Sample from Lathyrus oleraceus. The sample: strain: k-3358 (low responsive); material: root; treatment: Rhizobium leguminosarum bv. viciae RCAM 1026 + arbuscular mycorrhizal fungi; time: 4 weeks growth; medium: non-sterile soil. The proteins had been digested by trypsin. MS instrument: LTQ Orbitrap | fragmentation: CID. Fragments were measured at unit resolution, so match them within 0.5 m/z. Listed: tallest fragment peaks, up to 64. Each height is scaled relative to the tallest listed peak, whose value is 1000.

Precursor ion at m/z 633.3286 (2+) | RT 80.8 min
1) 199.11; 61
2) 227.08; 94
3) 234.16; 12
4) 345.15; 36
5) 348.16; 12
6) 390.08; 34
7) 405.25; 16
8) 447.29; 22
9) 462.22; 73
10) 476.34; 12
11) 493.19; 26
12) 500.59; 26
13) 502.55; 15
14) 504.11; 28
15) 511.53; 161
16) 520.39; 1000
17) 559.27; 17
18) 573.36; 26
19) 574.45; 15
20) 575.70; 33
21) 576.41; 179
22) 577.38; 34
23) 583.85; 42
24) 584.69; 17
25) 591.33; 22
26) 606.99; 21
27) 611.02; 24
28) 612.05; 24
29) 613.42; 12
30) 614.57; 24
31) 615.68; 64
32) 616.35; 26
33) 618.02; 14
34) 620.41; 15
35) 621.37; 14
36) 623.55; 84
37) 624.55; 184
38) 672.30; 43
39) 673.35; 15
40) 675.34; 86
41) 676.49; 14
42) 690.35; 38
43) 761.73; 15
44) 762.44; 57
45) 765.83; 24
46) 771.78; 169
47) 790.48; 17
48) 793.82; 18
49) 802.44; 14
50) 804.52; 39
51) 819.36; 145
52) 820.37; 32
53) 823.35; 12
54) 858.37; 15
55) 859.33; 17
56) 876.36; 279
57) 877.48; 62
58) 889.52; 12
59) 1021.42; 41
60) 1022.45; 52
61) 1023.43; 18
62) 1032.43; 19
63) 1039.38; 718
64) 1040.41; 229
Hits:
#1 IIYGGSVNGGNSK (prob. 99%)
Modified residues: none
Theoretical neutral mass: 1264.6412 Da
Intensity explained: 80%
Cleavages seen: 7 of 12
Protein: Triose-phosphate isomerase (KIW84_057850, A0A9D5ANH2)
Position in protein: 207-219
Organism: Pisum sativum
Neutral mass: 1264.643 Da
Order not fixed by the main ion series: G9-K13
Fragment ions:
199.11 a_2
227.08 b_2
390.08 b_3
447.29 b_4
462.22 y_5
504.11 b_5
511.53 y_11-H2O^2+
520.39 y_11^2+
573.36 b_6-H2O
576.41 y_6
577.38 y_6 isotope
591.33 b_6
624.55 parent-H2O^2+
672.30 b_7-H2O
673.35 b_7-H2O isotope
675.34 y_7
676.49 y_7 isotope
690.35 b_7
762.44 y_8
804.52 b_8
819.36 y_9
820.37 y_9 isotope
876.36 y_10
877.48 y_10 isotope
1021.42 y_11-H2O
1022.45 y_11-NH3
1023.43 y_11-NH3 isotope
1039.38 y_11
1040.41 y_11 isotope